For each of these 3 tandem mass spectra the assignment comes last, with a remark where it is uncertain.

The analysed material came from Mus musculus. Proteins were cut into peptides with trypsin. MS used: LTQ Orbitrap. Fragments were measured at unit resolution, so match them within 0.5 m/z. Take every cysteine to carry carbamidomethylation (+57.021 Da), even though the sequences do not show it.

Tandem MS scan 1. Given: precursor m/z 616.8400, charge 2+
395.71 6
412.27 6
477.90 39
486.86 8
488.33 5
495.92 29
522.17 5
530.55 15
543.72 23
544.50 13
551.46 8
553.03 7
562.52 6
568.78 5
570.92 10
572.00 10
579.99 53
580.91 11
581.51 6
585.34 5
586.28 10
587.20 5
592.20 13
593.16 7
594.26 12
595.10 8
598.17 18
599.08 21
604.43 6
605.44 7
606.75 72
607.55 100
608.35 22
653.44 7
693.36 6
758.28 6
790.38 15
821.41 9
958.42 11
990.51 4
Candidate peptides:
1. LESLHLQHQK (confident)
Peak labels: y3 = 412.27 | y5 = 653.44 | y6 = 790.38 | y6^2+ = 395.71 | y8 = 990.51 | y8^2+ = 495.92 | b6 = 693.36 | b7 = 821.41 | b8 = 958.42 | b9^2+ = 543.72 | y4-H2O = 522.17 | parent-H2O^2+ = 607.55

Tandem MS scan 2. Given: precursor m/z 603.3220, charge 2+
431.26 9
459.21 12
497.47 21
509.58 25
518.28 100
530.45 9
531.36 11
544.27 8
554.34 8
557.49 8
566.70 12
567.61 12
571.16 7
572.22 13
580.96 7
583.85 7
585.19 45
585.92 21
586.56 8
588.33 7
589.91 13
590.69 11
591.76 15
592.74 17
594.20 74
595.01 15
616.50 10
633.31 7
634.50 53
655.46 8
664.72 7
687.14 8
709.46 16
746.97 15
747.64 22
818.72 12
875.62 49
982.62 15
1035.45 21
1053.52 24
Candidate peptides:
1. GESGGAVFLGRR (possible)
Peak labels: y6 = 747.64 | y7 = 818.72 | b6 = 459.21 | y8 or b10 = 875.62 | parent-H2O^2+ = 594.20

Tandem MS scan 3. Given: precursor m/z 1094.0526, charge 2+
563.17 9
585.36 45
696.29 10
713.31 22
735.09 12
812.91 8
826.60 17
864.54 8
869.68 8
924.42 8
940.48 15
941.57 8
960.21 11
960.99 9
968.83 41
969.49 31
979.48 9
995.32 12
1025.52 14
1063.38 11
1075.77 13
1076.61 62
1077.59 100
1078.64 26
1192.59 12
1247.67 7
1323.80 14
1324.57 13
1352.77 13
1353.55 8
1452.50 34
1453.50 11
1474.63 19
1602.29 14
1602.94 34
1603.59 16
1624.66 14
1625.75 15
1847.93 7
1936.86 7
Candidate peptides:
1. HLAQIGDEMDHNIQPTLVR (confident)
Peak labels: y5 = 585.36 | y6 = 713.31 | y7 = 826.60 | y8 = 940.48 | y9 = 1077.59 | y10 = 1192.59 | y11 = 1323.80 | y12 = 1452.50 | y14 = 1624.66 | y14^2+ = 812.91 | y15^2+ = 869.68 | y17 = 1936.86 | y17^2+ = 968.83 | y18^2+ = 1025.52 | b5 = 563.17 | b7 = 735.09 | b8 = 864.54 | b9 = 995.32 | b11 = 1247.67 | b13 = 1474.63 | b14 = 1602.94 | y6-NH3 = 696.29 | y16-H2O = 1847.93 | y16-H2O^2+ = 924.42 | y17-H2O^2+ = 960.21 | y8 isotope = 941.57 | y9 isotope = 1078.64 | y12 isotope = 1453.50 | y14 isotope = 1625.75